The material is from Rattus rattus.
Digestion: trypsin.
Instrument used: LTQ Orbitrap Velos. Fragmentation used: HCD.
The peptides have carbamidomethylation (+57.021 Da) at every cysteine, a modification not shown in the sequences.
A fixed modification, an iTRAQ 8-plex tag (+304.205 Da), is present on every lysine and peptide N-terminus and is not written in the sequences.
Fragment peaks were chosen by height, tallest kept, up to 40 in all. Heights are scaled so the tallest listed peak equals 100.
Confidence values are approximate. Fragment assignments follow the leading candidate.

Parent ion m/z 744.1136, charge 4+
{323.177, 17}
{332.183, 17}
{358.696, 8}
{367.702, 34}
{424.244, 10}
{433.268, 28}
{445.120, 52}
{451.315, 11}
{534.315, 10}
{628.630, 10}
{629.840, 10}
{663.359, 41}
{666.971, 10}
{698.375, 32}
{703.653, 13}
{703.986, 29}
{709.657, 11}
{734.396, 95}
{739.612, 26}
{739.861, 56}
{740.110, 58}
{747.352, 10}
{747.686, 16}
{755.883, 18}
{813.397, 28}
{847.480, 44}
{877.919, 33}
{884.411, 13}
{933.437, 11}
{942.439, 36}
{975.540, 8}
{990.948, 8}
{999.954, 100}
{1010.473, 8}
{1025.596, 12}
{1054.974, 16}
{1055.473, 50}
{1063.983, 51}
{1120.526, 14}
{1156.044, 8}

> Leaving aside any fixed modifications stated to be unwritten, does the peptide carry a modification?
No modifications to list.

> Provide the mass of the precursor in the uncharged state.
2972.425 Da. Working: subtract the proton mass 1.00728 from the m/z, then multiply by 4.

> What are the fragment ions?
629.84	y10^2
698.38	y11^2 +H
755.88	y12^2 +D
813.40	y13^2 +D
877.92	y14^2 +E
942.44	y15^2 +E
628.63	y15^3
999.95	y16^2 +D
666.97	y16^3
1063.98	y17^2 +Q
709.66	y17^3
1120.53	y18^2 +L
747.35	y18^3
1156.04	y19^2 +A
433.27	b1 +Q
534.32	b2 +T
663.36	b3 +E
734.40	b4 +A
847.48	b5 +L
975.54	b6 +Q
933.44	y15-H2O^2
990.95	y16-H2O^2
1054.97	y17-H2O^2
1055.47	y17-NH3^2
739.61	prec-H2O^4
739.86	prec-NH3^4
740.11	prec-NH3^4 iso1
747.69	y18^3 iso1

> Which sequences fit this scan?
QTEALQDEEDDHSQVEELERLR
Certainty: 99%

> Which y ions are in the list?
y10, y11, y12, y13, y14, y15, y16, y17, y18 and y19.